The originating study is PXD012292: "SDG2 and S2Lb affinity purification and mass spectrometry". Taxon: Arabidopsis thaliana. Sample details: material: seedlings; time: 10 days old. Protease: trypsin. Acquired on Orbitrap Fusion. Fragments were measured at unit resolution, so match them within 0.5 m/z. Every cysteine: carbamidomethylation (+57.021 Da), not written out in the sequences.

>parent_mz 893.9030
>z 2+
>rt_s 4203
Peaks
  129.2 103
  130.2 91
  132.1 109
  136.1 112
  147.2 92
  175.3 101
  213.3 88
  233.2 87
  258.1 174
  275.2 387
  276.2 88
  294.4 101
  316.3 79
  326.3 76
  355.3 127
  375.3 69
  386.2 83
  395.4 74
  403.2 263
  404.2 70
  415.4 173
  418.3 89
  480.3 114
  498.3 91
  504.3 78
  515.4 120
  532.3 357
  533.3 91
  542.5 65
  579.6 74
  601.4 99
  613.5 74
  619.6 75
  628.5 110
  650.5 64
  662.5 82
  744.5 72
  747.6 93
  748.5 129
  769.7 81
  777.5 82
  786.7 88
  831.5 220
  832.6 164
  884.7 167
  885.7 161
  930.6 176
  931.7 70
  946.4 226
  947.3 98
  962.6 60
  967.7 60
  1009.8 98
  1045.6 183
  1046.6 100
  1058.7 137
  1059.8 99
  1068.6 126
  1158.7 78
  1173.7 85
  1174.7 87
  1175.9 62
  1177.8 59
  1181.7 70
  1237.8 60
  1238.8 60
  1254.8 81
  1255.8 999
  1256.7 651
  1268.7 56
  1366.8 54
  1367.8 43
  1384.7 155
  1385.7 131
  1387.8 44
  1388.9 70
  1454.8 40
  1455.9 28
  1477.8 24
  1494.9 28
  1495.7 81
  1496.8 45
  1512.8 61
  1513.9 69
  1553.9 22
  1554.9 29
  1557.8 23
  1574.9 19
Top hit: NCQEPLDVSSDFTFK (prob. 0.99)
Mods: only the fixed ones; Formula: C77H115N19O28S; Calculated monoisotopic mass: 1785.7880 Da; Mass error: +1.9 ppm; Bond coverage: 12 of 14; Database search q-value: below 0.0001; Order not fixed by the main ion series: N1-C2, S10-D11
Peak assignments: y1-H2O+ at 129.2, y1+ at 147.2, b2-NH3+ at 258.1, b2+ at 275.2, y2+ at 294.4, a3+ at 375.3, b3-NH3+ at 386.2, y3+ at 395.4, b3+ at 403.2, b3+ 13C at 404.2, a4+ at 504.3, b4+ at 532.3, b4+ 13C at 533.3, y4+ at 542.5, y11++ at 628.5, y6+ at 744.5, y7+ at 831.5, y8+ at 930.6, y8+ 13C at 931.7, y9+ at 1045.6, y9+ 13C at 1046.6, y10+ at 1158.7, y11-H2O+ at 1237.8, y11-NH3+ at 1238.8, y11+ at 1255.8, y11+ 13C at 1256.7, y12-H2O+ at 1366.8, y12+ at 1384.7, y12+ 13C at 1385.7, y13-H2O+ at 1494.9, y13-NH3+ at 1495.7, y13-NH3+ 13C at 1496.8, y13+ at 1512.8, y13+ 13C at 1513.9